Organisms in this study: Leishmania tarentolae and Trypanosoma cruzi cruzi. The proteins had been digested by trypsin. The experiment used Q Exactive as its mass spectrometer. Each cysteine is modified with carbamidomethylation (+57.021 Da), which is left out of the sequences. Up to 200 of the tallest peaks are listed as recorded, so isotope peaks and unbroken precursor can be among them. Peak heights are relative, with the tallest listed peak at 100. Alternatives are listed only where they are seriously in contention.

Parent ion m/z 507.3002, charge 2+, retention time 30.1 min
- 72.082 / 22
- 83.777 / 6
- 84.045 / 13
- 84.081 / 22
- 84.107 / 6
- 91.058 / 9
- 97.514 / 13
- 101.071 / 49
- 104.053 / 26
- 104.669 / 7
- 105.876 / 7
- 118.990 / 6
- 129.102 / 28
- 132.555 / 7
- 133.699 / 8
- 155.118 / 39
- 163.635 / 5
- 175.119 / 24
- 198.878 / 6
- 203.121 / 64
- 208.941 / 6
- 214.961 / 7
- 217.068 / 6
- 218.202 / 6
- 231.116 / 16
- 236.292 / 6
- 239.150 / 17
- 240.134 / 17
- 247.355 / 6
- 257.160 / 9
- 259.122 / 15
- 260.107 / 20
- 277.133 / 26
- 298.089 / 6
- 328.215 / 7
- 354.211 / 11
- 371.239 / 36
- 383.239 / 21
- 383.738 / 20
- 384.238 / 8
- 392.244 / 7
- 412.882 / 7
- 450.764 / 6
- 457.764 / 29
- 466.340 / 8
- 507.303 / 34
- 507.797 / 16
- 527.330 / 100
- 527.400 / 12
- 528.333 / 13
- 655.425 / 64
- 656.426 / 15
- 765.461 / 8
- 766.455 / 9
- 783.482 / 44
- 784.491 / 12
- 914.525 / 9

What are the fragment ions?
175.119 [y1+], 371.239 [y3+], 527.330 [y5+], 655.425 [y6+], 328.215 [y6++], 783.482 [y7+], 392.244 [y7++], 914.525 [y8+], 457.764 [y8++], 231.116 [b2+], 257.160 [y2-NH3+], 354.211 [y3-NH3+], 766.455 [y7-NH3+], 203.121 [a2+], 507.303 [prec++], 260.107 [internal MQ], 72.082 [immonium V], 84.045 [immonium Q-NH3], 84.081 [immonium K-NH3], 101.071 [immonium Q], 104.053 [immonium M], 528.333 [y5+ M+1], 656.426 [y6+ M+1], 784.491 [y7+ M+1]

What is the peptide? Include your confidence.
- VMQKGVPVR (99%)

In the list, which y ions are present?
y1, y3, y5, y6, y7 and y8.